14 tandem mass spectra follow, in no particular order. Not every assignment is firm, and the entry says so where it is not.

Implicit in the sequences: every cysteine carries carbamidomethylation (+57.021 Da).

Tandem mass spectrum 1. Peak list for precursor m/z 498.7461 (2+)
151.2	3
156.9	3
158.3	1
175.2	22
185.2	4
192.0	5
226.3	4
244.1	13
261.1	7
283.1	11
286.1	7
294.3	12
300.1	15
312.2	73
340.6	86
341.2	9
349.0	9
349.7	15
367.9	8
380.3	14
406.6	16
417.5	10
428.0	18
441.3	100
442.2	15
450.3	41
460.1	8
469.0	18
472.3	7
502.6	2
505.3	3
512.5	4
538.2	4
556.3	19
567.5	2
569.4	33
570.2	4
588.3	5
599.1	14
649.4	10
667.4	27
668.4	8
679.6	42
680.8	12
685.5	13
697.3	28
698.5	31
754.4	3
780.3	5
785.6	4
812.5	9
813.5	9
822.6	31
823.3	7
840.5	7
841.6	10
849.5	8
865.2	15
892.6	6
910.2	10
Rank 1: PSDQKEHR
Confidence: 0.99
Annotation: {"175.2": "y1+", "312.2": "y2+", "441.3": "y3+", "569.4": "y4+", "697.3": "y5+", "812.5": "y6+", "450.3": "y7++", "185.2": "b2+", "300.1": "b3+", "556.3": "b5+", "685.5": "b6+", "822.6": "b7+", "158.3": "y1-NH3+", "294.3": "y2-H2O+", "538.2": "b5-H2O+", "667.4": "b6-H2O+", "442.2": "y3+ isotope", "570.2": "y4+ isotope", "668.4": "b6-H2O+ isotope"}

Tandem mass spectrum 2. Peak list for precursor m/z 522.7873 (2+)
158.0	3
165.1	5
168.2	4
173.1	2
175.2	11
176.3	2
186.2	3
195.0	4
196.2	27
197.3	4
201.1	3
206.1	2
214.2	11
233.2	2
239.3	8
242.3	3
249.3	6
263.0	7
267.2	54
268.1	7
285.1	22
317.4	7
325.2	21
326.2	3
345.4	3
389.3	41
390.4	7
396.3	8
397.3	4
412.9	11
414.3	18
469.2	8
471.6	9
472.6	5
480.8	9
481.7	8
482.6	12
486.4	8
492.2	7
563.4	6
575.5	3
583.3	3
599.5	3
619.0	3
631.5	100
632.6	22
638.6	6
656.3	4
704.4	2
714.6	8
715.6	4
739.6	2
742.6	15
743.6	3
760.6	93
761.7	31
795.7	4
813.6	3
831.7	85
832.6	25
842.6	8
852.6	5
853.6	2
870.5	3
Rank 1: (+27.99)-GKAEIETIR
Confidence: 0.85
Annotation: {"175.2": "y1+", "389.3": "y3+", "631.5": "y5+", "760.6": "y6+", "831.7": "y7+", "214.2": "b2+", "285.1": "b3+", "414.3": "b4+", "870.5": "b8+", "742.6": "y6-H2O+", "813.6": "y7-H2O+", "471.6": "y8-H2O++", "196.2": "b2-H2O+", "267.2": "b3-H2O+", "396.3": "b4-H2O+", "852.6": "b8-H2O+", "186.2": "a2+", "390.4": "y3+ isotope", "632.6": "y5+ isotope", "743.6": "y6-H2O+ isotope", "761.7": "y6+ isotope", "832.6": "y7+ isotope"}

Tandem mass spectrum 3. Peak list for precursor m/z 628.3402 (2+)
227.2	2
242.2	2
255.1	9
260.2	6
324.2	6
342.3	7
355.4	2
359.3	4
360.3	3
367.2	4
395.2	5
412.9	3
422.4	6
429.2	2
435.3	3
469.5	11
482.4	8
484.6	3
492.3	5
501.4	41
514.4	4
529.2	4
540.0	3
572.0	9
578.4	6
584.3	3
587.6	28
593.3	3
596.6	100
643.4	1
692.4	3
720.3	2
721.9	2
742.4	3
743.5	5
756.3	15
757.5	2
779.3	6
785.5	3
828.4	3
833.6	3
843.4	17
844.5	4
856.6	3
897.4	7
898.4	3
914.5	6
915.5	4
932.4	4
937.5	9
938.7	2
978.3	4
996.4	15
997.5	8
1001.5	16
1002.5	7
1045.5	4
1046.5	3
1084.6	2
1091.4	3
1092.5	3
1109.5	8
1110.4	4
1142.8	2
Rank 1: unknown

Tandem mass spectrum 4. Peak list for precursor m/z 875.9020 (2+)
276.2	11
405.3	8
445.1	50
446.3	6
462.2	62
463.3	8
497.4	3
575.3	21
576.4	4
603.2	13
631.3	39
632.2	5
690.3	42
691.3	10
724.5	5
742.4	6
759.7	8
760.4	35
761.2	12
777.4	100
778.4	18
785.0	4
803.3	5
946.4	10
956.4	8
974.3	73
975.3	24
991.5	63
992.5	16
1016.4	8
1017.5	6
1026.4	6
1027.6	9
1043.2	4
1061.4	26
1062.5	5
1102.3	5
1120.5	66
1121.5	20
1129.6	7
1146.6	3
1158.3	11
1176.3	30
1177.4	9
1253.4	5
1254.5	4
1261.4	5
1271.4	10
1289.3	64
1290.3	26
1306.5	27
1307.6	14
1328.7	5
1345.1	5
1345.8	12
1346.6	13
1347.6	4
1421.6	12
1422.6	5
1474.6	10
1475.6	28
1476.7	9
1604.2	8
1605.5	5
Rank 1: (+26.02)-VGFDWEDVSDIWEK
Confidence: 0.90
Annotation: {"276.2": "y2+", "462.2": "y3+", "575.3": "y4+", "690.3": "y5+", "777.4": "y6+", "991.5": "y8+", "1120.5": "y9+", "1306.5": "y10+", "1421.6": "y11+", "785.0": "y12++", "445.1": "b4+", "631.3": "b5+", "760.4": "b6+", "974.3": "b8+", "1061.4": "b9+", "1176.3": "b10+", "1475.6": "b12+", "742.4": "b6-H2O+", "956.4": "b8-H2O+", "603.2": "a5+", "446.3": "b4+ isotope", "463.3": "y3+ isotope", "576.4": "y4+ isotope", "632.2": "b5+ isotope", "691.3": "y5+ isotope", "761.2": "b6+ isotope", "778.4": "y6+ isotope", "975.3": "b8+ isotope", "992.5": "y8+ isotope", "1062.5": "b9+ isotope", "1121.5": "y9+ isotope", "1177.4": "b10+ isotope", "1307.6": "y10+ isotope", "1422.6": "y11+ isotope", "1476.7": "b12+ isotope"}

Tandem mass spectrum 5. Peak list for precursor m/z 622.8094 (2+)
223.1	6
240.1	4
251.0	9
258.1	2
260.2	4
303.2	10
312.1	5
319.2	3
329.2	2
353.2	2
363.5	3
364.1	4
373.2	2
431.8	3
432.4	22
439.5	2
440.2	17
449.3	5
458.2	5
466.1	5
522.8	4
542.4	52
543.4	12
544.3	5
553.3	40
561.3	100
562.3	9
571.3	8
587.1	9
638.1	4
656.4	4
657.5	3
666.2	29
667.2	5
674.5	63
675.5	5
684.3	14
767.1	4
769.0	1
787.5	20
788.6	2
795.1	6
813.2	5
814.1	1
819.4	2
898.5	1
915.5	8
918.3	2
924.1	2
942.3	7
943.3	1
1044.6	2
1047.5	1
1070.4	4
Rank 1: EAQ(+0.98)QLIEEQR
Confidence: 0.75
Alternative assignments: EAQQ(+0.98)LIEEQR 0.20
Annotation (best match): {"303.2": "y2+", "432.4": "y3+", "561.3": "y4+", "674.5": "y5+", "787.5": "y6+", "915.5": "y7+", "522.8": "y8++", "458.2": "b4+", "571.3": "b5+", "684.3": "b6+", "1070.4": "b9+", "898.5": "y7-NH3+", "312.1": "b3-H2O+", "440.2": "b4-H2O+", "553.3": "b5-H2O+", "562.3": "y4+ isotope", "675.5": "y5+ isotope", "788.6": "y6+ isotope"}

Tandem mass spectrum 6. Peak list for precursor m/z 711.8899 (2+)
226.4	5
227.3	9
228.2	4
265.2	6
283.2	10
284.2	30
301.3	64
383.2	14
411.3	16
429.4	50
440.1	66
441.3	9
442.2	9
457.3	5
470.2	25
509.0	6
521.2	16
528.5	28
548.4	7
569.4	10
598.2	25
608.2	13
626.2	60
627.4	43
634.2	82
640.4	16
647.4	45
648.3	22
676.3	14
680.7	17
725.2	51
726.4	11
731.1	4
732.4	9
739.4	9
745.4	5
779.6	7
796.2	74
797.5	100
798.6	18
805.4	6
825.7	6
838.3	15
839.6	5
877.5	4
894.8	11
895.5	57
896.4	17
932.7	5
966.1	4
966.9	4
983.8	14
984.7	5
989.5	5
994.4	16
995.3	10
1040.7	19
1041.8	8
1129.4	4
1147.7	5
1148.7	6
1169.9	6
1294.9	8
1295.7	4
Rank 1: (+27.99)-GAPEGWVAVVKPGK
Confidence: 0.90
Annotation: {"301.3": "y3+", "429.4": "y4+", "528.5": "y5+", "797.5": "y8+", "983.8": "y9+", "1040.7": "y10+", "521.2": "y10++", "634.2": "y12++", "383.2": "b4+", "440.1": "b5+", "626.2": "b6+", "725.2": "b7+", "796.2": "b8+", "895.5": "b9+", "994.4": "b10+", "283.2": "y3-H2O+", "284.2": "y3-NH3+", "411.3": "y4-H2O+", "779.6": "y8-H2O+", "608.2": "b6-H2O+", "877.5": "b9-H2O+", "598.2": "a6+", "441.3": "b5+ isotope", "726.4": "b7+ isotope", "798.6": "y8+ isotope", "896.4": "b9+ isotope", "984.7": "y9+ isotope", "995.3": "b10+ isotope", "1041.8": "y10+ isotope"}

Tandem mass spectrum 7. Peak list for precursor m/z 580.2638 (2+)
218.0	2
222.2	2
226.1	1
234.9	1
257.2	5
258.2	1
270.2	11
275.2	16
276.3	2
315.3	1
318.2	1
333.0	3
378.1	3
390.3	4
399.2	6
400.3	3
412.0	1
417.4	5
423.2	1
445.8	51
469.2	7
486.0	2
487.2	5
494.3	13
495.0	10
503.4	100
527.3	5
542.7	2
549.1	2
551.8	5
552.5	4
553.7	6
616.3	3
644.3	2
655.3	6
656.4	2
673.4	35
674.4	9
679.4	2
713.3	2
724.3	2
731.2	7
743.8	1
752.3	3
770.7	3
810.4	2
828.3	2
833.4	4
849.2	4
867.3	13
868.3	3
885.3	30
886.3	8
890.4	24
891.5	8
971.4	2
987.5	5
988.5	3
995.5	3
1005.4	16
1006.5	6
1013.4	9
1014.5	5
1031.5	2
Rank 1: GPN(+0.98)GCPWDKK
Confidence: 0.99
Annotation: {"275.2": "y2+", "390.3": "y3+", "673.4": "y5+", "833.4": "y6+", "890.4": "y7+", "445.8": "y7++", "1005.4": "y8+", "503.4": "y8++", "551.8": "y9++", "270.2": "b3+", "487.2": "b5+", "885.3": "b8+", "1013.4": "b9+", "257.2": "y2-H2O+", "655.3": "y5-H2O+", "987.5": "y8-H2O+", "494.3": "y8-H2O++", "469.2": "b5-H2O+", "752.3": "b7-H2O+", "867.3": "b8-H2O+", "995.5": "b9-H2O+", "674.4": "y5+ isotope", "886.3": "b8+ isotope", "891.5": "y7+ isotope", "1006.5": "y8+ isotope", "1014.5": "b9+ isotope"}

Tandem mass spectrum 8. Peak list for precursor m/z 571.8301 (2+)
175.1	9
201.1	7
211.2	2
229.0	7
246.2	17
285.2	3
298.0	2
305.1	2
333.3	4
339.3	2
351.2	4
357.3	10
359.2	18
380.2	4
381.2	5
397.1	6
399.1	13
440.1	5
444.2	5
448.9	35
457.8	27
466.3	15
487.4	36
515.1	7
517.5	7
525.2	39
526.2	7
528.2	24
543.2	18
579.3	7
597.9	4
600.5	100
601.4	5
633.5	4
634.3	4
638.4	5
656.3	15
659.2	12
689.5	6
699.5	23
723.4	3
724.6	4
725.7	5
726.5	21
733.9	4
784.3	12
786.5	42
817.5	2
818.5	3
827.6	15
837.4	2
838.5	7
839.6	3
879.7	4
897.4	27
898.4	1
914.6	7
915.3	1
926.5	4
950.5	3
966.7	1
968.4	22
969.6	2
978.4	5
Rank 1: N(+0.98)LQSVLQLAR
Confidence: 0.98
Annotation: {"175.1": "y1+", "246.2": "y2+", "359.2": "y3+", "487.4": "y4+", "600.5": "y5+", "699.5": "y6+", "786.5": "y7+", "914.6": "y8+", "457.8": "y8++", "357.3": "b3+", "444.2": "b4+", "543.2": "b5+", "656.3": "b6+", "784.3": "b7+", "897.4": "b8+", "968.4": "b9+", "448.9": "y8-H2O++", "211.2": "b2-H2O+", "339.3": "b3-H2O+", "525.2": "b5-H2O+", "638.4": "b6-H2O+", "950.5": "b9-H2O+", "201.1": "a2+", "601.4": "y5+ isotope", "898.4": "b8+ isotope"}

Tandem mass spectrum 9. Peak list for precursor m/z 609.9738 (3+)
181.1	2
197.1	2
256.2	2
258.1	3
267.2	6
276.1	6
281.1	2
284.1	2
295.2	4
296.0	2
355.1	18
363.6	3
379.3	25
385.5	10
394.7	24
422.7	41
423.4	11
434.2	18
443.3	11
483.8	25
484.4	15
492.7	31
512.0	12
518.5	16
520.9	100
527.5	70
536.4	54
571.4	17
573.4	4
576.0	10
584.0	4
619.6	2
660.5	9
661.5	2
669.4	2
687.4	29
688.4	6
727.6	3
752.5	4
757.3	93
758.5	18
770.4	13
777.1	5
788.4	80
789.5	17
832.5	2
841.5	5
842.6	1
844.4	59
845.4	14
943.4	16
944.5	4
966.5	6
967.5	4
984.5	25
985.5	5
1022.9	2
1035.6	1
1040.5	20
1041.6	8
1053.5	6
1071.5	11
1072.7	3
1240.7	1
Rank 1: RVQ(+0.98)STNTPVSPAPSEEK
Confidence: 0.80
Alternative assignments: RVQSTN(+0.98)TPVSPAPSEEK 0.15
Annotation (best match): {"276.1": "y2+", "295.2": "y5++", "757.3": "y7+", "379.3": "y7++", "844.4": "y8+", "422.7": "y8++", "943.4": "y9+", "1040.5": "y10+", "520.9": "y10++", "571.4": "y11++", "256.2": "b2+", "573.4": "b5+", "687.4": "b6+", "788.4": "b7+", "394.7": "b7++", "443.3": "b8++", "984.5": "b9+", "492.7": "b9++", "1071.5": "b10+", "536.4": "b10++", "777.1": "b15++", "841.5": "b16++", "258.1": "y2-H2O+", "512.0": "y10-H2O++", "770.4": "b7-H2O+", "434.2": "b8-H2O++", "966.5": "b9-H2O+", "483.8": "b9-H2O++", "1053.5": "b10-H2O+", "527.5": "b10-H2O++", "576.0": "b11-H2O++", "688.4": "b6+ isotope", "758.5": "y7+ isotope", "789.5": "b7+ isotope", "845.4": "y8+ isotope", "944.5": "y9+ isotope", "967.5": "b9-H2O+ isotope", "985.5": "b9+ isotope", "1041.6": "y10+ isotope", "1072.7": "b10+ isotope"}

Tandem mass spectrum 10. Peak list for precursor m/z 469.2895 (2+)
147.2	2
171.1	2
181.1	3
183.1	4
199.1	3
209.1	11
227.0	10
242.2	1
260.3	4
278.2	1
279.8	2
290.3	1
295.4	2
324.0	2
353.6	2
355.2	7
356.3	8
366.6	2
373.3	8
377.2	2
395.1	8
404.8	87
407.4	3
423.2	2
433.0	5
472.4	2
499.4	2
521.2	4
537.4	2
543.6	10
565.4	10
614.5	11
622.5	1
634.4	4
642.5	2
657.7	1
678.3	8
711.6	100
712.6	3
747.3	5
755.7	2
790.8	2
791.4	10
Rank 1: (+27.99)-TPPAAVLLK
Confidence: 0.85
Annotation: {"260.3": "y2+", "373.3": "y3+", "543.6": "y5+", "614.5": "y6+", "711.6": "y7+", "404.8": "y8++", "227.0": "b2+", "324.0": "b3+", "395.1": "b4+", "565.4": "b6+", "678.3": "b7+", "791.4": "b8+", "355.2": "y3-H2O+", "209.1": "b2-H2O+", "377.2": "b4-H2O+", "199.1": "a2+", "356.3": "y3-NH3+ or y7++", "712.6": "y7+ isotope"}

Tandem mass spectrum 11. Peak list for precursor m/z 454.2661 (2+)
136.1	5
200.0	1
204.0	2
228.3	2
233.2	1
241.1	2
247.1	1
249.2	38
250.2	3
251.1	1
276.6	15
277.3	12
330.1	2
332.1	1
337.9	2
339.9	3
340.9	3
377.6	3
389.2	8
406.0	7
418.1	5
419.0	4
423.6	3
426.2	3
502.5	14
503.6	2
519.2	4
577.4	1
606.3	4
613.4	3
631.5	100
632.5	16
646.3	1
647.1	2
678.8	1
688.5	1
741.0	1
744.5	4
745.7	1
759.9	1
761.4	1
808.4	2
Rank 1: (+26.02)-IHELIEK
Confidence: 0.85
Annotation: {"276.6": "y2+", "389.2": "y3+", "502.5": "y4+", "631.5": "y5+", "277.3": "b2+", "519.2": "b4+", "613.4": "y5-H2O+", "744.5": "b6-NH3+", "249.2": "a2+", "503.6": "y4+ isotope", "745.7": "b6-NH3+ isotope"}

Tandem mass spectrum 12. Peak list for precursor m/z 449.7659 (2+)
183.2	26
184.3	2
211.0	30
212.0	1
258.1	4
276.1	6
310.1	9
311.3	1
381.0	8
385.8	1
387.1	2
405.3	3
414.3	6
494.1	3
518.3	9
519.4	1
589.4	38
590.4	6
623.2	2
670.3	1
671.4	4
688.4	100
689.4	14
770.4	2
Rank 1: (+26.02)-ALVALEEK
Confidence: 0.55
Annotation: {"276.1": "y2+", "405.3": "y3+", "518.3": "y4+", "589.4": "y5+", "688.4": "y6+", "211.0": "b2+", "310.1": "b3+", "381.0": "b4+", "494.1": "b5+", "623.2": "b6+", "258.1": "y2-H2O+", "387.1": "y3-H2O+", "670.3": "y6-H2O+", "671.4": "y6-NH3+", "183.2": "a2+", "519.4": "y4+ isotope", "590.4": "y5+ isotope", "689.4": "y6+ isotope"}

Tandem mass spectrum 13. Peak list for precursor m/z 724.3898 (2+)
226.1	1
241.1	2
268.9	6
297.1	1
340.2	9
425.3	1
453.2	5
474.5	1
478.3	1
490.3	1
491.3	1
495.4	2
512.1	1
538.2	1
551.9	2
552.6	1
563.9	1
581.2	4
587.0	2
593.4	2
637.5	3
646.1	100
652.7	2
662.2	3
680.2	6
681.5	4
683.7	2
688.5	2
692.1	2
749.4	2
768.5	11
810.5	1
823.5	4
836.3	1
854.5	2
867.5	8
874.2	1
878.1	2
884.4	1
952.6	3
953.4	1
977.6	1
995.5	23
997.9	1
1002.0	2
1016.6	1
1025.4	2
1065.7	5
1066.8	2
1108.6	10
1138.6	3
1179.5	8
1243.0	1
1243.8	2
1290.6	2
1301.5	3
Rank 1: (+26.02)-ELAIQVSEELYK
Confidence: 0.85
Annotation: {"681.5": "y5+", "768.5": "y6+", "867.5": "y7+", "995.5": "y8+", "1108.6": "y9+", "1179.5": "y10+", "268.9": "b2+", "340.2": "b3+", "453.2": "b4+", "581.2": "b5+", "680.2": "b6+", "1138.6": "b10+", "1301.5": "b11+", "662.2": "b6-H2O+", "749.4": "b7-H2O+"}

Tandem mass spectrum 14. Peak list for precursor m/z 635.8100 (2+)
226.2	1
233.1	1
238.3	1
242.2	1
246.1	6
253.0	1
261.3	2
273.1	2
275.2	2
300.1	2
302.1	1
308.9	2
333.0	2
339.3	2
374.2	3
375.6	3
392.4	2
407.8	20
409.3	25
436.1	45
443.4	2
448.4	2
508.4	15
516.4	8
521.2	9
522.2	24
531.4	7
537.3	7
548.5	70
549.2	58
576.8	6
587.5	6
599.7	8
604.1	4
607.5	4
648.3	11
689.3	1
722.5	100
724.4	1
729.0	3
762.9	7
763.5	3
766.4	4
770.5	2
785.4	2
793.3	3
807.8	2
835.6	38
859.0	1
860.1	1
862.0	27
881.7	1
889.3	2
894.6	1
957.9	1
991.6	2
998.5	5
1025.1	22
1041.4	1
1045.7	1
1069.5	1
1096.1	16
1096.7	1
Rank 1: (+27.99)-M(+15.99)PYIVDVYAR
Confidence: 0.90
Annotation: {"246.1": "y2+", "409.3": "y3+", "508.4": "y4+", "722.5": "y6+", "835.6": "y7+", "998.5": "y8+", "548.5": "y9++", "273.1": "b2+", "436.1": "b3+", "648.3": "b5+", "1025.1": "b8+", "531.4": "b4-H2O+", "521.2": "a4+"}

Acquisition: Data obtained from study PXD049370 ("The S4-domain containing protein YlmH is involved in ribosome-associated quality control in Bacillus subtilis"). Material from Bacillus subtilis subsp. subtilis str. 168 was analysed. The proteins had been digested by trypsin. Run on Q Exactive Plus. The fragment scans are low resolution (about ±0.5 m/z).